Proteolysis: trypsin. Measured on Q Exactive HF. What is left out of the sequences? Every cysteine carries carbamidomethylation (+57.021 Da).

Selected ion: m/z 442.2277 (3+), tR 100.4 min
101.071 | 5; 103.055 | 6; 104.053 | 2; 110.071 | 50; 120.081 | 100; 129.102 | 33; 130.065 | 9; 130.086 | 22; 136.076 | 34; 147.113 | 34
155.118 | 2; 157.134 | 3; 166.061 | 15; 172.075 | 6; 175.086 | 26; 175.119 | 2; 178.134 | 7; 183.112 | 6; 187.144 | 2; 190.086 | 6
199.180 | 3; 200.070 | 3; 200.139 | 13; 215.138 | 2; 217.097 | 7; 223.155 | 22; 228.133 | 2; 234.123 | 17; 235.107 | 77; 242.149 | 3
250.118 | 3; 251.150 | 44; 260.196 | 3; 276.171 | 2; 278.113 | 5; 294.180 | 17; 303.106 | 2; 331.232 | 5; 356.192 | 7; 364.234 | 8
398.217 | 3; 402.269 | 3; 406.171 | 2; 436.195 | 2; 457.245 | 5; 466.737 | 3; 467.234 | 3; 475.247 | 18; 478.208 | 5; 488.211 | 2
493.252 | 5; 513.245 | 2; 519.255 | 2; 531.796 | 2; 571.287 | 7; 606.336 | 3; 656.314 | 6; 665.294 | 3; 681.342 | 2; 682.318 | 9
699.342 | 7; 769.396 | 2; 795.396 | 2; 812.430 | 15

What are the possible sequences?
DFLHIQNYFK
How sure: 0.99

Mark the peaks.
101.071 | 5 Imm-Q; 103.055 | 6 none; 104.053 | 2 none; 110.071 | 50 Imm-H; 120.081 | 100 Imm-F; 129.102 | 33 y1-H2O; 130.065 | 9 none; 130.086 | 22 y1-NH3; 136.076 | 34 Imm-Y; 147.113 | 34 y1
155.118 | 2 none; 157.134 | 3 none; 166.061 | 15 none; 172.075 | 6 none; 175.086 | 26 none; 175.119 | 2 none; 178.134 | 7 none; 183.112 | 6 none; 187.144 | 2 none; 190.086 | 6 none
199.180 | 3 none; 200.070 | 3 none; 200.139 | 13 none; 215.138 | 2 none; 217.097 | 7 none; 223.155 | 22 int LH-CO; 228.133 | 2 none; 234.123 | 17 none; 235.107 | 77 a2; 242.149 | 3 int IQ
250.118 | 3 int NY-CO; 251.150 | 44 int LH; 260.196 | 3 none; 276.171 | 2 y2-H2O; 278.113 | 5 int NY; 294.180 | 17 y2; 303.106 | 2 none; 331.232 | 5 none; 356.192 | 7 int IQN; 364.234 | 8 int LHI
398.217 | 3 int FLH; 402.269 | 3 none; 406.171 | 2 int QNY; 436.195 | 2 none; 457.245 | 5 y3; 466.737 | 3 y7-NH3++; 467.234 | 3 none; 475.247 | 18 y7++; 478.208 | 5 none; 488.211 | 2 none
493.252 | 5 int HIQN; 513.245 | 2 b4; 519.255 | 2 int IQNY; 531.796 | 2 y8++; 571.287 | 7 y4; 606.336 | 3 none; 656.314 | 6 none; 665.294 | 3 none; 681.342 | 2 none; 682.318 | 9 y5-NH3
699.342 | 7 y5; 769.396 | 2 none; 795.396 | 2 y6-NH3; 812.430 | 15 y6

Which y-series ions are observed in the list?
y1, y2, y3, y4, y5, y6, y7 and y8.

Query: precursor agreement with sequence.
Calculation gives m/z 442.2277, hence an error of +0.1 ppm.

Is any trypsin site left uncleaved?
No missed sites.